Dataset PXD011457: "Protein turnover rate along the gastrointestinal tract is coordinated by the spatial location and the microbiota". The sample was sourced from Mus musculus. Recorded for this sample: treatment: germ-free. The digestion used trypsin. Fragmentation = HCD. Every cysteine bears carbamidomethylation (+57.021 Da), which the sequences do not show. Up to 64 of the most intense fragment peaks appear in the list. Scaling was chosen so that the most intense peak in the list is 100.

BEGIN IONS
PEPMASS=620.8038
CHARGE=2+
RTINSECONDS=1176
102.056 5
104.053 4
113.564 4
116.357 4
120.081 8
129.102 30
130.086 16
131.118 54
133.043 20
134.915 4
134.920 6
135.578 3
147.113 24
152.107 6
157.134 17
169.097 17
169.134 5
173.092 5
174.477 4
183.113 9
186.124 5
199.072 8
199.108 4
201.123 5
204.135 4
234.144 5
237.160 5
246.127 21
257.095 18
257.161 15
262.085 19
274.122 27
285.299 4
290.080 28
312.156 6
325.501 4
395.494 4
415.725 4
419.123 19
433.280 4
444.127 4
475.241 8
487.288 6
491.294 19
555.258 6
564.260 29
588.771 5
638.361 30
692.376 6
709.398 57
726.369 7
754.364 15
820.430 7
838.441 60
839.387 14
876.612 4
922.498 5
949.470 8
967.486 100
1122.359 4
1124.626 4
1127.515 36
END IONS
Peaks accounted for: [(102.056, "imm(E)"), (120.081, "imm(F)"), (129.102, "y1-H2O"), (130.086, "y1-NH3"), (133.043, "imm(C(cam))"), (147.113, "y1"), (234.144, "y2"), (246.127, "a2"), (262.085, "internal-CE-CO"), (274.122, "b2"), (290.080, "internal-CE"), (419.123, "internal-CEE"), (475.241, "y8-H2O 2+"), (491.294, "y4"), (555.258, "y9-H2O 2+"), (564.260, "y9 2+"), (638.361, "y5"), (692.376, "y6-NH3"), (709.398, "y6"), (820.430, "y7-H2O"), (838.441, "y7"), (949.470, "y8-H2O"), (967.486, "y8"), (1127.515, "y9")]
Possible peptides: {"ICEEAFTRSK": "near certain"}
Modifications: only the fixed ones | Precursor error: +1.0 ppm | Backbone bonds with an ion: 8 of 9 | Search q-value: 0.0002 | Stretches of unproven order: T7-R8